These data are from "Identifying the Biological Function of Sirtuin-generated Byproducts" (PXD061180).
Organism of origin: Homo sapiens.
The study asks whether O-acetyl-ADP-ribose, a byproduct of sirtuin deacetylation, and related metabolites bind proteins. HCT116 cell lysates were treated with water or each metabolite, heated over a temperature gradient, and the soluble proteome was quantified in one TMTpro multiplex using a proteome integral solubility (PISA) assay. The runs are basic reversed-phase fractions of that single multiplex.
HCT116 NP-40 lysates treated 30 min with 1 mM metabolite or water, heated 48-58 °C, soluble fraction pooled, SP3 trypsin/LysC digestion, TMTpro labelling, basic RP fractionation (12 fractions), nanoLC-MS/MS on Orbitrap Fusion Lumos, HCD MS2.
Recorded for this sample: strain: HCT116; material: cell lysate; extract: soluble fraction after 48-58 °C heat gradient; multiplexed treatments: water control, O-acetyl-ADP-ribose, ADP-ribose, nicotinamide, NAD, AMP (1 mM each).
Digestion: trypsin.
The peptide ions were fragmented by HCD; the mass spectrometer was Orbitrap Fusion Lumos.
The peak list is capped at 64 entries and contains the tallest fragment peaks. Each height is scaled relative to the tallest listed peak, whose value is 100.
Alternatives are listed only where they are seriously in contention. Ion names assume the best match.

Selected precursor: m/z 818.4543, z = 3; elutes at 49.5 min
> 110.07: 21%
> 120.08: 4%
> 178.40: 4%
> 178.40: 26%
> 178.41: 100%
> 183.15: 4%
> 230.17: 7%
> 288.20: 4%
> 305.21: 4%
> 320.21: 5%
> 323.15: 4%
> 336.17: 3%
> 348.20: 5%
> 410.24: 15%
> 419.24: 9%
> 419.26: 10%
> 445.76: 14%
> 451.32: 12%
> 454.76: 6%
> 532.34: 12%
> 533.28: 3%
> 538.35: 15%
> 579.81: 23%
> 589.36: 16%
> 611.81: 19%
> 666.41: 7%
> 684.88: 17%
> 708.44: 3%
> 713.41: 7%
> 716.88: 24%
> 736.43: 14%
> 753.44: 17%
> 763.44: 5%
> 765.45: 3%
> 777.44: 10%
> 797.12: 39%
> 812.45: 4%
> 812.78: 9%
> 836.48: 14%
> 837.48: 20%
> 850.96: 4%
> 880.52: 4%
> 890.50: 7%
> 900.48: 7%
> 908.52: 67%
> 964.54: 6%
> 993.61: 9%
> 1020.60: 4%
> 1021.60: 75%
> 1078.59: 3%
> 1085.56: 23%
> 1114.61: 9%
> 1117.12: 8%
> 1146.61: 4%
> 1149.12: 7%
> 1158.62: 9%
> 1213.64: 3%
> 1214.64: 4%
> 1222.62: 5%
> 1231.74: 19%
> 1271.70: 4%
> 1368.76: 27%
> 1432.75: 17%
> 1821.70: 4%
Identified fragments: [(110.07, "immonium H"), (120.08, "immonium F"), (305.21, "intact tag"), (323.15, "internal HGQ"), (348.20, "internal PLH"), (419.26, "b1"), (451.32, "y1"), (532.34, "b2"), (533.28, "internal PLHGQ"), (538.35, "y2"), (579.81, "y8-CH4SO^2+"), (589.36, "b3"), (611.81, "y8^2+"), (666.41, "y3"), (684.88, "y10-CH4SO^2+"), (708.44, "a4"), (713.41, "b11^2+"), (716.88, "y10^2+"), (736.43, "b4"), (753.44, "y4"), (777.44, "b12^2+"), (797.12, "precursor-CH4SO^3+"), (812.45, "precursor-H2O^3+"), (812.78, "precursor-NH3^3+"), (836.48, "y5-CH4SO"), (837.48, "b5"), (850.96, "b13^2+"), (880.52, "a6"), (890.50, "b6-H2O"), (900.48, "y5"), (908.52, "b6"), (964.54, "y6-CH4SO"), (993.61, "a7"), (1021.60, "b7"), (1085.56, "y7"), (1158.62, "y8-CH4SO"), (1222.62, "y8"), (1231.74, "b9"), (1271.70, "y9-CH4SO"), (1368.76, "y10-CH4SO"), (1432.75, "y10")]
Top hit: [TMTpro]-NLGFTAIPLHGQM[Oxidation]SQSK[TMTpro]
Match confidence: 0.99
Lower-ranked matches: n/a
Theoretical neutral mass: 2452.3394 Da
Intensity explained: 71%
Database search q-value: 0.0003
Organism: Homo sapiens
Neutral mass: 2452.341 Da
Order not fixed by the main ion series: P8-L9